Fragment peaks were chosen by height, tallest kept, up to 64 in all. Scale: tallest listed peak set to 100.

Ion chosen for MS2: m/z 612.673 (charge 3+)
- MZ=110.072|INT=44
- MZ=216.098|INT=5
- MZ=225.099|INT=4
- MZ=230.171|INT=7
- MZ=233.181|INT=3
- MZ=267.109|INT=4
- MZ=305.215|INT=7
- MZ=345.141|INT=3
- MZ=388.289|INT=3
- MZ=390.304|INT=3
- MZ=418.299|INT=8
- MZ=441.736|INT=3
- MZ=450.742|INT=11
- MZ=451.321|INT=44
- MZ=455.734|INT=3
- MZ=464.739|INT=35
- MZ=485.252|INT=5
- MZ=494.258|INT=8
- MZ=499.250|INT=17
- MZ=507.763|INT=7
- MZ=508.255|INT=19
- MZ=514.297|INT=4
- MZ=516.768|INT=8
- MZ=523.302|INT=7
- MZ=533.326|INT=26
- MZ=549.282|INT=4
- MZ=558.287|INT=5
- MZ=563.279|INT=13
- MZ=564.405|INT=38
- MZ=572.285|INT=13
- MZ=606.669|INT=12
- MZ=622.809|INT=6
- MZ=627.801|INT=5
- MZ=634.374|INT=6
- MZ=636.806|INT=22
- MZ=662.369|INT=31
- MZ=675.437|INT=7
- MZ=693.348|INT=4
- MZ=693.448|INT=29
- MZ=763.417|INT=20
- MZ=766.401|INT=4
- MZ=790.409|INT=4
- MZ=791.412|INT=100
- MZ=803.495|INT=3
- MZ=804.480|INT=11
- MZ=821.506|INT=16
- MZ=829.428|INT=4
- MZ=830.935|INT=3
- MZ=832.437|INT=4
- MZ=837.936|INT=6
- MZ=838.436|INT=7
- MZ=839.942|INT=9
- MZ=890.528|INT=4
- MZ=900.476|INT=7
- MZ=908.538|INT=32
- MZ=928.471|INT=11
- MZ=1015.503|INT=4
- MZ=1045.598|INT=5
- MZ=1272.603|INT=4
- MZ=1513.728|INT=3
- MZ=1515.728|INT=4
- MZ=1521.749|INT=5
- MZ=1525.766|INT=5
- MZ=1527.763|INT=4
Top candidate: [+304.2071]-LDEEHSQELK[+304.2071] (0.99)
Mods: a TMTpro tag on the N-terminus and a TMTpro tag on K10 | Elemental formula: C67[13C]14H132N16[15N]4O27 | Monoisotopic mass: 1834.9922 Da | Backbone bonds with an ion: 9 of 9 | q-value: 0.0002 | Protein: STE20-like serine/threonine-protein kinase (Slk, O54988) | Position in protein: 1165-1174 | Precursor neutral mass: 1834.997 Da | Order not fixed by the main ion series: none
Identified fragments: 791.412 b4+, 110.072 immonium H, 451.321 y1+, 564.405 y2+, 464.739 b5++, 908.538 y5+, 662.369 b3+, 693.448 y3+, 533.326 b2+, 636.806 b8++, 763.417 a4+, 508.255 b6++, 499.250 b6-H2O++, 821.506 y4+, 572.285 b7++, 563.279 b7-H2O++, 606.669 precursor-H2O+++, 804.480 y4-NH3+, 928.471 b5+, 418.299 b1+, 523.302 y6++, 305.215 tag ion, 900.476 a5+, 675.437 y3-H2O+, 634.374 a3+, 1045.598 y6+, 216.098 internal SQ, 627.801 b8-H2O++, 693.348 b9++, 267.109 internal EH, 890.528 y5-H2O+, 225.099 internal HS, 1015.503 b6+, 1272.603 b8+, 514.297 y6-H2O++, 345.141 internal SQE, 803.495 y4-H2O+, 455.734 b5-H2O++, 390.304 a1+

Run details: The sample was sourced from Mus musculus. Recorded for this sample: multiplex: pooled TMTpro-16plex channels of mixed experimental conditions. Digestion protease: trypsin. Peptides were fragmented with HCD and the spectra were recorded on Orbitrap Eclipse.